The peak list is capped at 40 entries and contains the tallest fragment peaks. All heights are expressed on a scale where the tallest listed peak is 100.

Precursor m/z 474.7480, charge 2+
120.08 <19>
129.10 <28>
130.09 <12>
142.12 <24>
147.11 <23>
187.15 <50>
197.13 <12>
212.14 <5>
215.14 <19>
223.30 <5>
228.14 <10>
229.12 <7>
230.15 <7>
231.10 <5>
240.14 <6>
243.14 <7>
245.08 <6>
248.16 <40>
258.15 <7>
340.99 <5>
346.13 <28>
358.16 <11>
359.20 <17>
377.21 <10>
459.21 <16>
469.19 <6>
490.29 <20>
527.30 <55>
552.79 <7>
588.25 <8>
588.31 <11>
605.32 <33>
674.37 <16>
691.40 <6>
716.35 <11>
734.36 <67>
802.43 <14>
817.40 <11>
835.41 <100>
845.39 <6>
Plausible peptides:
1. ITEDLETK (99%)
Modified residues: none
Calculated mass: 947.4811 Da
Precursor error: +0.3 ppm
Matched intensity: 72%
Cleavages seen: 7 of 7
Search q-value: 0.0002
Protein's organism: Trichoplusia ni
Order not shown by the fragments: none
Peak labels: y1-H2O+ = 129.10, y1-NH3+ = 130.09, y1+ = 147.11, a2+ = 187.15, b2-H2O+ = 197.13, b2+ = 215.14, int DL = 229.12, y2-H2O+ = 230.15, int TE = 231.10, int LE = 243.14, int ED = 245.08, y2+ = 248.16, int TED = 346.13, int EDL = 358.16, y3-H2O+ = 359.20, y3+ = 377.21, b4+ = 459.21, y4+ = 490.29, y5+ = 605.32, y6-H2O+ = 716.35, y6+ = 734.36, y7-H2O+ = 817.40, y7+ = 835.41

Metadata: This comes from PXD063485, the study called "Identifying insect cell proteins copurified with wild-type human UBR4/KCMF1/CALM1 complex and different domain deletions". Material from Trichoplusia ni was analysed. Experimental condition: strain: High Five cells; material: purified recombinant human UBR4/KCMF1/CALM1 complex with copurified insect proteins; extract: HisTrap affinity and size-exclusion purification. The protease used was trypsin. Note that the data were acquired on Orbitrap Exploris 480 with HCD fragmentation.